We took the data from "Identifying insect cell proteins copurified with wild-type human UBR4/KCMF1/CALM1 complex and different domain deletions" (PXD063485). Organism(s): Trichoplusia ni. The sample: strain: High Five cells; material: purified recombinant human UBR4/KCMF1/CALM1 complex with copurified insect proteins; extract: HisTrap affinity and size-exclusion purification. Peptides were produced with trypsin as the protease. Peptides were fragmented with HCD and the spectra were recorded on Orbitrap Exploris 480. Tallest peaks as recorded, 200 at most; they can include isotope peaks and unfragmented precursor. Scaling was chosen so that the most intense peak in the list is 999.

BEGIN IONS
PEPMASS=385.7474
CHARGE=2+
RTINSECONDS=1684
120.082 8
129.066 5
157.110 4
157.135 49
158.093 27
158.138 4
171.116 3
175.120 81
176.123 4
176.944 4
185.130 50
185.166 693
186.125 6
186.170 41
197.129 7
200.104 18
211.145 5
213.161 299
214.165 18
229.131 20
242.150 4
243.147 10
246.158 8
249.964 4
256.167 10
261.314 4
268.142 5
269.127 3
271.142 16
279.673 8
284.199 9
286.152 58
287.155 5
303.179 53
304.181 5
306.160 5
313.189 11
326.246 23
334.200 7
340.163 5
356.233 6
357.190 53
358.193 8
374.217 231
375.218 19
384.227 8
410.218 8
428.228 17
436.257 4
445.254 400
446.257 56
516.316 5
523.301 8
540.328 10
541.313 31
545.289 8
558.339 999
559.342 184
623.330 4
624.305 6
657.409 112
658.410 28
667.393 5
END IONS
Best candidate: LVLAAGAR
Conf.: 0.99
Modified residues: none | Monoisotopic mass: 769.4810 Da | Intensity explained: 96% | Bond coverage: 7 of 7 | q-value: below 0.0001 | Species: Trichoplusia ni | Precursor neutral mass: 769.480 Da
Identified fragments: 175.120 y1+, 246.158 y2+, 303.179 y3+, 374.217 y4+, 445.254 y5+, 558.339 y6+, 279.673 y6++, 657.409 y7+, 213.161 b2+, 326.246 b3+, 157.110 y1-H2O+, 158.093 y1-NH3+, 229.131 y2-NH3+, 286.152 y3-NH3+, 357.190 y4-NH3+, 428.228 y5-NH3+, 541.313 y6-NH3+, 185.166 a2+, 129.066 int. AG, 157.135 int. LA-CO, 185.130 int. LA, 200.104 int. AAG, 256.167 int. LAA, 271.142 int. AAGA, 284.199 int. VLA, 313.189 int. LAAG, 158.138 int. LA-CO isotope, 176.123 y1+ isotope, 186.170 a2+ isotope, 214.165 b2+ isotope, 287.155 y3-NH3+ isotope, 304.181 y3+ isotope, 358.193 y4-NH3+ isotope, 375.218 y4+ isotope, 446.257 y5+ isotope, 559.342 y6+ isotope, 658.410 y7+ isotope